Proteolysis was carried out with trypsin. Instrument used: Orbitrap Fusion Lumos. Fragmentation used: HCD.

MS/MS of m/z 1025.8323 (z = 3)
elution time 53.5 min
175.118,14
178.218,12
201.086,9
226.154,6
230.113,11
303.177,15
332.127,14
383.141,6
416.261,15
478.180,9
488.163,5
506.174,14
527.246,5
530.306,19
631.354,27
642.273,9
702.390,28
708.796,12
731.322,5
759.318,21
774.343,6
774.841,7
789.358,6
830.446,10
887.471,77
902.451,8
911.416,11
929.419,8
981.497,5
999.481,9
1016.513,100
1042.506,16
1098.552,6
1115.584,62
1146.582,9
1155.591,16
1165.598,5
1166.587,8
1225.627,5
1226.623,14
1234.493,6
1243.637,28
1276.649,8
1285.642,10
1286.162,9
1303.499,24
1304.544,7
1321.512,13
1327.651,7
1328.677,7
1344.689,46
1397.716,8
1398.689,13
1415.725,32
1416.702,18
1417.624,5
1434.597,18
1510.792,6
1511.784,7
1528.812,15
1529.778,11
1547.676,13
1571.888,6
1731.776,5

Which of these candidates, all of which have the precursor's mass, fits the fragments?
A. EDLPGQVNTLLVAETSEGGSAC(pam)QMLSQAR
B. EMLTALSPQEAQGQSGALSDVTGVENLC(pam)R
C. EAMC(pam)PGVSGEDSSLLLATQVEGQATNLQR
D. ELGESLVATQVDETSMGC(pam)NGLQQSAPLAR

Candidate C.

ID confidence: 90%
Peak labels: 175.118 = y1 +R; 303.177 = y2 +Q; 416.261 = y3 +L; 530.306 = y4 +N; 631.354 = y5 +T; 702.390 = y6 +A; 830.446 = y7 +Q; 887.471 = y8 +G; 1016.513 = y9 +E; 1115.584 = y10 +V; 1243.637 = y11 +Q; 1344.689 = y12 +T; 1415.725 = y13 +A; 1528.812 = y14 +L; 1285.642 = y25(2+); 201.086 = b2 +EA; 332.127 = b3 +M; 506.174 = b4 +C(pam); 759.318 = b7 +PGV; 1321.512 = b13; 1434.597 = b14 +L; 1547.676 = b15 +L; 1731.776 = b17 +LA; 999.481 = y9-NH3; 1098.552 = y10-NH3; 1225.627 = y11-H2O; 1226.623 = y11-NH3; 1327.651 = y12-NH3; 1397.716 = y13-H2O; 1398.689 = y13-NH3; 1510.792 = y14-H2O; 1511.784 = y14-NH3; 1276.649 = y25-H2O(2+); 488.163 = b4-H2O; 1303.499 = b13-H2O; 478.180 = a4; 731.322 = a7; 230.113 = internal TQ; 527.246 = internal PGVSGE